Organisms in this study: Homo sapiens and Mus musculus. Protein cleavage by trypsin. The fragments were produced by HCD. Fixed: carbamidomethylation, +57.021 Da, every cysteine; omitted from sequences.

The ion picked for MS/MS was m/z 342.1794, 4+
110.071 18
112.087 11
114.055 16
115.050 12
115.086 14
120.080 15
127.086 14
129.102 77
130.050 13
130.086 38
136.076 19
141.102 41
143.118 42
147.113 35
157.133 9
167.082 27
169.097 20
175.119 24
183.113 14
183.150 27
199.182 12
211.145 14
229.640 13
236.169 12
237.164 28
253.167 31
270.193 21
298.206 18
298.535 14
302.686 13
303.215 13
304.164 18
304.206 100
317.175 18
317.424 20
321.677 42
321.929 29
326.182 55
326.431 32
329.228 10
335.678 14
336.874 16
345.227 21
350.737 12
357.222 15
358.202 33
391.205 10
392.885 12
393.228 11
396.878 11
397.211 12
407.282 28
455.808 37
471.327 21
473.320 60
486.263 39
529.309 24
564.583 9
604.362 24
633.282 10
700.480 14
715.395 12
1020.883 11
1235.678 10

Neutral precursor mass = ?
The calculation (m/z − 1.00728) × 4 returns 1364.688 Da.

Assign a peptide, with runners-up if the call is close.
LRSEM(+15.99)EMGLRK
Certainty: 0.99
Competing matches: n/a

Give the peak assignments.
Imm-R-NH3: 112.087
b2-NH3(2+): 127.086
y1-H2O: 129.102
y1-NH3: 130.086
y1: 147.113
y4(2+): 237.164
b2-NH3: 253.167
b2: 270.193
y5(2+): 302.686
y2: 303.215
precursor-CH4SO(4+): 326.182
precursor-CH4SO(4+) 13C: 326.431
a3: 329.228
b3: 357.222
y6-H2O(2+): 358.202
y4: 473.320
b4: 486.263
y5: 604.362
y6-H2O: 715.395

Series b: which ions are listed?
b2, b3 and b4.

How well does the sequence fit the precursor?
The calculated m/z equals 342.1799; accordingly, the error equals -1.4 ppm.